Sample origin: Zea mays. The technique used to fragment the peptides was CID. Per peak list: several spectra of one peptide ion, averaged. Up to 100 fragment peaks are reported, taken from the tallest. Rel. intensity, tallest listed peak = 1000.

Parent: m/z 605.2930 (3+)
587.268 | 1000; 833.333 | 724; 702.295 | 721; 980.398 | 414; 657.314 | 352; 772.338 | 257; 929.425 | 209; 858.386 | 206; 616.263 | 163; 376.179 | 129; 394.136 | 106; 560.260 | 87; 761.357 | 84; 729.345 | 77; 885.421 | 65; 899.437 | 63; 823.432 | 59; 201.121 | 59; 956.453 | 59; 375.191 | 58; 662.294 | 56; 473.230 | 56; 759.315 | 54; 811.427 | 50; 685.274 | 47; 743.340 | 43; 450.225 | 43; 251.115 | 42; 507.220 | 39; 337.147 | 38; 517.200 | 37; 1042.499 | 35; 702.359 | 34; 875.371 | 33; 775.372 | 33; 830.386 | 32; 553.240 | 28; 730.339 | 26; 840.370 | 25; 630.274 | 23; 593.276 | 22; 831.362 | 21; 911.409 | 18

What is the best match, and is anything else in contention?
- VTYHDIEAIDPSYYK (confidence 99%)

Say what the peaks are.
y3 = 473.230 | y4 = 560.260 | y5 = 657.314 | y6 = 772.338 | y7 = 885.421 | y8 = 956.453 | b2 = 201.121 | b5 = 616.263 | b6 = 729.345 | b7 = 858.386 | b8 = 929.425 | b9 = 1042.499 | b7-H2O = 840.370 | b8-H2O = 911.409 | b12-H2O 2+ = 662.294 | a7 = 830.386 | internal-TYHD = 517.200 | b6 iso1 = 730.339